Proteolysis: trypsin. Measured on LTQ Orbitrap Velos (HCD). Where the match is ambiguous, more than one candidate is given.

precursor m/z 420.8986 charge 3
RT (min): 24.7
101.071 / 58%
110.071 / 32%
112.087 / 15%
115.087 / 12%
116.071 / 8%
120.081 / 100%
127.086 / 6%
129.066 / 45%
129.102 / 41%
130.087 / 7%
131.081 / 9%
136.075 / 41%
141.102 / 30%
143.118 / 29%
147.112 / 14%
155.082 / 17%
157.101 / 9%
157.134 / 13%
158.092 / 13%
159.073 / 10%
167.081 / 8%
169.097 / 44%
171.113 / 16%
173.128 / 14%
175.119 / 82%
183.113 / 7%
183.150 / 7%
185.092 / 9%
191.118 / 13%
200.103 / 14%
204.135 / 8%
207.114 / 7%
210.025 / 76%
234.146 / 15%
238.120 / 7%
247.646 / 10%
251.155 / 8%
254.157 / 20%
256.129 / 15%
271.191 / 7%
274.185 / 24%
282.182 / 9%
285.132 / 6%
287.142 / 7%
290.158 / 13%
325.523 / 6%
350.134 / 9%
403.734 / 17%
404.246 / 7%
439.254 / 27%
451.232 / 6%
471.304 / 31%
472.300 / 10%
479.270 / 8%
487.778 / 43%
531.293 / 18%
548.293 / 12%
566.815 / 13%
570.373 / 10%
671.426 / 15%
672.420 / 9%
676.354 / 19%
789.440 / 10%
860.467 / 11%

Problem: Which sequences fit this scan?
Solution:
  GAASPAIQSFRR | near certain

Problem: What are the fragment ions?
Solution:
120.081 → imm(F)
175.119 → y1
101.071 → a2
129.066 → b2
487.778 → y8 2+
439.254 → y7 2+
676.354 → y5-NH3
531.293 → y9 2+
403.734 → y6 2+
112.087 → imm(R-NH3)
256.129 → internal-ASP
200.103 → b3
566.815 → y10 2+
158.092 → y1-NH3
548.293 → y4-NH3
860.467 → y7-NH3
789.440 → y6-NH3
282.182 → internal-PAI
479.270 → y8-NH3 2+
238.120 → internal-ASP-H2O

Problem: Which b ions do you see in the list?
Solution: b2 and b3.

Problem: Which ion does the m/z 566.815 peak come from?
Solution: The signal at m/z 566.815 corresponds to y10 2+, namely the last 10 residues (ASPAIQSFRR), charge 2+.

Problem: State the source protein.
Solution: Gamma-crystallin S (Crygs, O35486), residues 164 to 175.

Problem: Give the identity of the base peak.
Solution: Ion: imm(F). m/z: 120.081. Corresponds to the immonium ion of phenylalanine.